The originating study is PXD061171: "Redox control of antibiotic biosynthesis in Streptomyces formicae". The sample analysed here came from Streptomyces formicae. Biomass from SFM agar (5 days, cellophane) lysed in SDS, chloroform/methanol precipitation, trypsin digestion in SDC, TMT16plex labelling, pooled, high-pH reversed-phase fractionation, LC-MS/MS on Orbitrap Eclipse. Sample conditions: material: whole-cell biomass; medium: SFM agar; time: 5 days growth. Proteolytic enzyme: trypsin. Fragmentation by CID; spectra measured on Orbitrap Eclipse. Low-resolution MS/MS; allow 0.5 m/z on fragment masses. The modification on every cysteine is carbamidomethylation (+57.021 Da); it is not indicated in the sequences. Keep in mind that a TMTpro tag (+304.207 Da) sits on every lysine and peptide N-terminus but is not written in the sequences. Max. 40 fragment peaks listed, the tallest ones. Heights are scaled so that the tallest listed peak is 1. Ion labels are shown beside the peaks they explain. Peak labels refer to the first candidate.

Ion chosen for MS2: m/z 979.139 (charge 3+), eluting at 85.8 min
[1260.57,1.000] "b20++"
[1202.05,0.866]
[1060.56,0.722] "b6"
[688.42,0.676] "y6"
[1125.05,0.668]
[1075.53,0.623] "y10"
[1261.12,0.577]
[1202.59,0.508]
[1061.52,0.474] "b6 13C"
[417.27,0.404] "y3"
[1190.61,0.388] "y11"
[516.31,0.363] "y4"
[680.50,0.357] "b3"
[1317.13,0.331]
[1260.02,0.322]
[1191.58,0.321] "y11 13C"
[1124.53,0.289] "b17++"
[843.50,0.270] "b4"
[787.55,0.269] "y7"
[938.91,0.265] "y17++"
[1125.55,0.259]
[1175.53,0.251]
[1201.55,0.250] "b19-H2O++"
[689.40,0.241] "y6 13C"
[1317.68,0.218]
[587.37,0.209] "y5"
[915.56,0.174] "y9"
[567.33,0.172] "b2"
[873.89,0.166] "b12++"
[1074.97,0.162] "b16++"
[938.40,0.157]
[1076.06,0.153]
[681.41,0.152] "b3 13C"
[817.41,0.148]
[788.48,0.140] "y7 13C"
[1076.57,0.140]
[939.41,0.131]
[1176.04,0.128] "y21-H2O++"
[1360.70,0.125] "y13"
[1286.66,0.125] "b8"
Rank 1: YVIYGCPECEGLDCGAVTAVIER (0.99)
Formula: C120[13C]7H200N30[15N]2O41S3
Order not shown by the fragments: Y1-V2, G5-C6, P7-E8, C9-E10, G11-L12, G15-A16, I21-R23